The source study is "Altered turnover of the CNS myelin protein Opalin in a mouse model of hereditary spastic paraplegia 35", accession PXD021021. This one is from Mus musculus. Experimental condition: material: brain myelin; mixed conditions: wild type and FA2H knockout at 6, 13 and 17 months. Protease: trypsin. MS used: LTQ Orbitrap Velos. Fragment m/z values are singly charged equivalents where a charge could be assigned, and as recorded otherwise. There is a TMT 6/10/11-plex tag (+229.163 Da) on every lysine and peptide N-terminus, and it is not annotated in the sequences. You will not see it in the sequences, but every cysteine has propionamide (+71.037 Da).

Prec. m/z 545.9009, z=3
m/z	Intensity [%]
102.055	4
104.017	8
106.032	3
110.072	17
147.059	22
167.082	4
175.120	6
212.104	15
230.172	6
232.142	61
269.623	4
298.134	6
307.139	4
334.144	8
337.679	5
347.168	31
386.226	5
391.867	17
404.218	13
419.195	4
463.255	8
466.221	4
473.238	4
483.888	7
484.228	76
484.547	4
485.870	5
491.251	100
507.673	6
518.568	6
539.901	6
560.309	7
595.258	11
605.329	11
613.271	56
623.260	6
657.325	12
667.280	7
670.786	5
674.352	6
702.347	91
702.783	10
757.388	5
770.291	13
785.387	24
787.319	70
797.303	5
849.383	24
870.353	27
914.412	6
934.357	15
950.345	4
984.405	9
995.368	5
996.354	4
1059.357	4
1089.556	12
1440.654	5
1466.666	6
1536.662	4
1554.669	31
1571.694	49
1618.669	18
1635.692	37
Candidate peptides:
- CSPNM[Oxidation]CEHDGR	99%
Modifications: oxidation on M5; Elemental formula: C60[13C]4H103N20[15N]O23S3; Monoisotopic mass: 1634.6802 Da; Mass error: +0.4 ppm; Share of listed intensity explained: 71%; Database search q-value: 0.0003; Protein's organism: Mus musculus; Order not fixed by the main ion series: P3-N4
Fragment ions:
| m/z | ion |
|---|---|
| 102.055 | Imm-E |
| 110.072 | Imm-H |
| 175.120 | y1 |
| 212.104 | int PN |
| 230.172 | cleaved tag |
| 232.142 | y2 |
| 298.134 | y5-H2O++ |
| 307.139 | y5++ |
| 347.168 | y3 |
| 404.218 | b1 |
| 463.255 | a2 |
| 466.221 | y4-H2O |
| 473.238 | b2-H2O |
| 484.228 | y4 |
| 491.251 | b2 |
| 539.901 | precursor-H2O+++ |
| 560.309 | a3 |
| 595.258 | y5-H2O |
| 613.271 | y5 |
| 674.352 | a4 |
| 702.347 | b4 |
| 702.783 | b9++ |
| 770.291 | y6-NH3 |
| 785.387 | b5-CH4SO |
| 787.319 | y6 |
| 849.383 | b5 |
| 870.353 | y7-CH4SO |
| 934.357 | y7 |
| 984.405 | y8-CH4SO |
| 1635.692 | precursor |